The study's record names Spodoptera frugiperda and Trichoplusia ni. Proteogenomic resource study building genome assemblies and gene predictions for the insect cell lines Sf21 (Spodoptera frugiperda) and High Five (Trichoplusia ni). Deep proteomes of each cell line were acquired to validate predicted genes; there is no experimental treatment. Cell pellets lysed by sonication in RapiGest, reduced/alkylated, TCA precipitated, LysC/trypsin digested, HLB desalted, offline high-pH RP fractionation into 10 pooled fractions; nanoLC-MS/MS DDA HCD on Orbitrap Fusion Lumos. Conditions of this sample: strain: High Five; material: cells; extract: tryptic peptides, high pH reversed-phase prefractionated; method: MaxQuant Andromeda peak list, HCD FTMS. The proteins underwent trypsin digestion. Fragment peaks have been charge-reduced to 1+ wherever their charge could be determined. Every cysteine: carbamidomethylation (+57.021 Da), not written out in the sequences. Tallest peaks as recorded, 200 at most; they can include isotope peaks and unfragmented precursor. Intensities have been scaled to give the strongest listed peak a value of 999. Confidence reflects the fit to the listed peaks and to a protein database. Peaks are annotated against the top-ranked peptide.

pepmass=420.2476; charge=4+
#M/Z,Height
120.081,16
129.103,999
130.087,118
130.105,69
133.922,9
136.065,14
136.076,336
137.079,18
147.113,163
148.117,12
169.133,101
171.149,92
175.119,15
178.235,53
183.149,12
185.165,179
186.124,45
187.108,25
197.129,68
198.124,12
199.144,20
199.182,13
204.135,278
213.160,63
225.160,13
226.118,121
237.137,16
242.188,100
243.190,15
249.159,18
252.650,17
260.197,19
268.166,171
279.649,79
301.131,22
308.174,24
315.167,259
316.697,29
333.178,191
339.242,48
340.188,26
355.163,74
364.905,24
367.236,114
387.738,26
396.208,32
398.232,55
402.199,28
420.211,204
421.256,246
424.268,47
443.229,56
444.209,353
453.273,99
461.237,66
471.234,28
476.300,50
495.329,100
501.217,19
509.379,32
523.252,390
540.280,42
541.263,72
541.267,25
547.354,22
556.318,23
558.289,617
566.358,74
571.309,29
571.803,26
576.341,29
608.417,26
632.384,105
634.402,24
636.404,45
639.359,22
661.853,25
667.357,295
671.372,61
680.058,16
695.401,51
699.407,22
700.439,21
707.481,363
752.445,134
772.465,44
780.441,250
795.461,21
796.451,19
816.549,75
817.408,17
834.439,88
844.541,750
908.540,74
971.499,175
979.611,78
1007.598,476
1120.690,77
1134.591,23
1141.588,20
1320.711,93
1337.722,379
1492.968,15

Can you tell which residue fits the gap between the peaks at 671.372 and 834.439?
Delta = 163.067; match: tyrosine (Y) (residue mass 163.063).

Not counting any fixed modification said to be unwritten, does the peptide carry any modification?
No modification to report.

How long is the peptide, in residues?
Residue count: 15.

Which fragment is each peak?
| m/z | ion |
|---|---|
| 129.103 | y1-H2O |
| 130.087 | y1-NH3 |
| 130.105 | y1-H2O isotope |
| 136.076 | Y immonium |
| 137.079 | Y immonium isotope |
| 147.113 | y1 |
| 148.117 | y1 isotope |
| 169.133 | int PV-CO |
| 185.165 | a2 |
| 186.124 | y2-H2O |
| 187.108 | y2-NH3 |
| 197.129 | int PV |
| 198.124 | int PQ-CO |
| 204.135 | y2 |
| 213.160 | b2 |
| 226.118 | int PQ |
| 237.137 | int VH |
| 242.188 | int LK |
| 243.190 | int LK isotope |
| 268.166 | int PVA |
| 279.649 | y5++ |
| 301.131 | int HY |
| 308.174 | int AVH |
| 315.167 | y3-H2O |
| 333.178 | y3 |
| 339.242 | int LKP |
| 355.163 | int PQE |
| 367.236 | int PVAV |
| 443.229 | y4-H2O |
| 444.209 | y4-NH3 |
| 461.237 | y4 |
| 471.234 | int AVHY |
| 540.280 | y5-H2O |
| 541.263 | y5-NH3 |
| 558.289 | y5 |
| 571.309 | y10++ |
| 608.417 | b6 |
| 667.357 | int PVAVHY |
| 671.372 | y6 |
| 707.481 | b7 |
| 816.549 | a8 |
| 817.408 | y7-NH3 |
| 834.439 | y7 |
| 844.541 | b8 |
| 971.499 | y8 |
| 979.611 | a9 |
| 1007.598 | b9 |
| 1120.690 | b10 |
| 1320.711 | y12-NH3 |
| 1337.722 | y12 |

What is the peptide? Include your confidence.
{"VLKPVAVHYIPQEGK": "near certain"}

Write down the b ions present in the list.
b2, b6, b7, b8, b9 and b10.

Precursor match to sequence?
Since the calculated m/z is 420.2476, the error works out to 0.0 ppm.

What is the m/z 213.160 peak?
The ion b2 gives the peak at m/z 213.160; it corresponds to the first 2 residues (VL), charge 1+.